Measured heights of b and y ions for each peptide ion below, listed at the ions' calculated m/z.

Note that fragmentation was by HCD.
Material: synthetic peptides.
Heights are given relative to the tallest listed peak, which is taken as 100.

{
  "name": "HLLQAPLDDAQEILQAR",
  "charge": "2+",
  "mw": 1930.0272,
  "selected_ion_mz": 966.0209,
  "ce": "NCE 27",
  "peak_list": [[175.1190, 3, "y1"], [246.1561, 4, "y2"], [251.1503, 67, "b2"], [364.2343, 22, "b3"], [374.2146, 5, "y3"], [487.2987, 7, "y4"], [492.2929, 31, "b4"], [563.3300, 76, "b5"], [600.3828, 4, "y5"], [660.3828, 1, "b6"], [684.8595, 5, "y12++"], [720.3781, 5, "y13++"], [729.4254, 3, "y6"], [773.4669, 4, "b7"], [784.4073, 1, "y14++"], [840.9494, 5, "y15++"], [857.4839, 1, "y7"], [888.4938, 10, "b8"], [897.4915, 3, "y16++"], [928.5211, 14, "y8"], [1003.5208, 8, "b9"], [1043.5480, 16, "y9"], [1074.5579, 1, "b10"], [1158.5750, 5, "y10"], [1202.6165, 3, "b11"], [1271.6591, 2, "y11"], [1331.6591, 3, "b12"], [1368.7118, 100, "y12"], [1439.7489, 34, "y13"], [1444.7430, 4, "b13"], [1557.8271, 2, "b14"], [1567.8075, 18, "y14"], [1680.8915, 31, "y15"], [1793.9756, 1, "y16"]]
}

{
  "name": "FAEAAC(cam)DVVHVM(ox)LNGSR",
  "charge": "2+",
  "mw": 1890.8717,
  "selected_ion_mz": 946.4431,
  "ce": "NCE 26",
  "peak_list": [[175.1190, 11, "y1"], [219.1128, 18, "b2"], [319.1725, 13, "y3"], [348.1554, 25, "b3"], [419.1925, 19, "b4"], [433.2154, 12, "y4"], [490.2296, 22, "b5"], [546.2994, 19, "y5"], [564.3032, 5, "y10++"], [650.2603, 6, "b6"], [693.3348, 46, "y6"], [701.8319, 22, "y12++"], [737.3505, 31, "y13++"], [765.2872, 26, "b7"], [772.8690, 50, "y14++"], [792.4033, 26, "y7"], [837.3903, 40, "y15++"], [864.3557, 34, "b8"], [872.9089, 18, "y16++"], [929.4622, 100, "y8"], [963.4241, 21, "b9"], [1028.5305, 56, "y9"], [1100.4829, 40, "b10"], [1127.5990, 27, "y10"], [1199.5514, 38, "b11"], [1242.6260, 26, "y11"], [1402.6566, 41, "y12"], [1459.6708, 9, "b13"], [1473.6937, 19, "y13"]]
}

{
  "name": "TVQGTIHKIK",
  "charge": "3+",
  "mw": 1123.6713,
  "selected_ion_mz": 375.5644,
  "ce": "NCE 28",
  "peak_list": [[147.1128, 100, "y1"], [201.1234, 64, "b2"], [260.1969, 25, "y2"], [263.1790, 11, "y4++"], [319.7210, 10, "y5++"], [329.1819, 8, "b3"], [388.2918, 20, "y3"], [398.7556, 29, "y7++"], [462.7849, 55, "y8++"], [512.3191, 26, "y9++"], [525.3508, 31, "y4"], [638.4348, 12, "y5"], [739.4825, 9, "y6"], [796.5040, 24, "y7"]]
}

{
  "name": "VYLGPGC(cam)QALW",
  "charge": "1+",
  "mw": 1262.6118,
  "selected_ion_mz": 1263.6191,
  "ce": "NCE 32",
  "peak_list": [[205.0972, 8, "y1"], [263.1390, 18, "b2"], [318.1812, 5, "y2"], [376.2231, 4, "b3"], [433.2445, 8, "b4"], [587.3188, 11, "b6"], [677.3076, 6, "y5"], [747.3494, 19, "b7"], [831.3818, 100, "y7"], [875.4080, 26, "b8"], [888.4033, 76, "y8"], [946.4451, 46, "b9"], [1001.4873, 24, "y9"], [1059.5292, 16, "b10"]]
}

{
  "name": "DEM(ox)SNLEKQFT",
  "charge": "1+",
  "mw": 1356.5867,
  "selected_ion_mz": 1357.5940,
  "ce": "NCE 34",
  "peak_list": [[120.0655, 5, "y1"], [245.0768, 21, "b2"], [267.1339, 3, "y2"], [392.1122, 65, "b3"], [395.1925, 12, "y3"], [479.1442, 16, "b4"], [523.2875, 100, "y4"], [593.1872, 28, "b5"], [652.3301, 35, "y5"], [706.2712, 72, "b6"], [765.4141, 14, "y6"], [835.3138, 16, "b7"], [879.4570, 6, "y7"], [963.4088, 7, "b8"], [966.4891, 8, "y8"], [1091.4674, 33, "b9"], [1113.5245, 4, "y9"], [1238.5358, 14, "b10"]]
}

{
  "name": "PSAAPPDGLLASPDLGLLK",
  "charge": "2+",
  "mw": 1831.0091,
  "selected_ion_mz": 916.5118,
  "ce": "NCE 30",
  "peak_list": [[147.1128, 4, "y1"], [256.1292, 15, "b3"], [260.1969, 2, "y2"], [327.1663, 16, "b4"], [424.2191, 4, "b5"], [543.3865, 6, "y5"], [636.2988, 3, "b7"], [753.4323, 100, "y15++"], [755.4662, 4, "y7"], [788.9509, 3, "y16++"], [842.4982, 3, "y8"], [913.5353, 5, "y9"], [1026.6194, 5, "y10"], [1196.7249, 4, "y12"], [1408.8046, 10, "y14"], [1505.8574, 26, "y15"]]
}

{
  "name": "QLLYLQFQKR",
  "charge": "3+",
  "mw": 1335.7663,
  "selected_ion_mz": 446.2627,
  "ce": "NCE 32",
  "peak_list": [[152.1106, 1, "y2++"], [175.1190, 28, "y1"], [216.1399, 1, "y3++"], [242.1499, 16, "b2"], [289.6741, 9, "y4++"], [303.2139, 15, "y2"], [353.7034, 16, "y5++"], [355.2340, 3, "b3"], [410.2454, 59, "y6++"], [431.2725, 32, "y3"], [491.7771, 62, "y7++"], [518.2973, 3, "b4"], [548.3191, 24, "y8++"], [578.3409, 100, "y4"], [581.8346, 1, "b9++"], [604.8611, 2, "y9++"], [706.3995, 73, "y5"], [759.4399, 1, "b6"], [819.4835, 35, "y6"], [982.5469, 9, "y7"], [1095.6310, 1, "y8"]]
}